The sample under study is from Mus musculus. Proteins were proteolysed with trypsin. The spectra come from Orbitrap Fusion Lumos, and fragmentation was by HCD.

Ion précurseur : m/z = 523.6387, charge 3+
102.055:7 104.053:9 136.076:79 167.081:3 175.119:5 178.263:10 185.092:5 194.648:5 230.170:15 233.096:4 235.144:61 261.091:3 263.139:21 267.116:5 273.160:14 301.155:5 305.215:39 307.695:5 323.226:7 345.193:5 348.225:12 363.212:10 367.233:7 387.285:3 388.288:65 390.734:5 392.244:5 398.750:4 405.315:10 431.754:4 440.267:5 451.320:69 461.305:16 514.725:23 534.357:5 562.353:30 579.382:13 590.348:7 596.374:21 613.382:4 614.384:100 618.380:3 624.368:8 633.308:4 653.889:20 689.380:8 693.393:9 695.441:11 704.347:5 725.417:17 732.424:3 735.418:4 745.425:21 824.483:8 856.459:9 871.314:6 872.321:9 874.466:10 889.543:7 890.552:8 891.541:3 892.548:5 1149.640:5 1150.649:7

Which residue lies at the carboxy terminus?
Lysine, K.

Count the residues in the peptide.
The peptide has 7 residues.

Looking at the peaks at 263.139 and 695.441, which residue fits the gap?
With a residue mass of 432.302, lysine (K) with a TMTpro tag matches the gap of 432.302.

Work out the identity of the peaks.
{"102.055": "imm. E", "104.053": "imm. M", "136.076": "imm. Y", "233.096": "internal EM-28", "235.144": "a2", "261.091": "internal EM", "263.139": "b2", "305.215": "tag ion", "307.695": "y2^2", "348.225": "b3^2", "451.320": "y1", "534.357": "internal K[TMTpro]E-28", "562.353": "internal K[TMTpro]E", "596.374": "y2-18", "614.384": "y2", "653.889": "y5^2", "693.393": "internal K[TMTpro]EM", "695.441": "b3", "725.417": "internal YK[TMTpro]E", "735.418": "y6^2", "745.425": "y3", "824.483": "b4", "856.459": "y4-18", "874.466": "y4"}

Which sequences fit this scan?
VYK[TMTpro]EMYK[TMTpro] (near certain)

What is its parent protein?
Annexin A2 (Anxa2, P07356), residues 146 to 152.

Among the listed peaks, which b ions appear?
b2, b3 and b4.

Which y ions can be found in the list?
y1, y2, y3, y4, y5 and y6.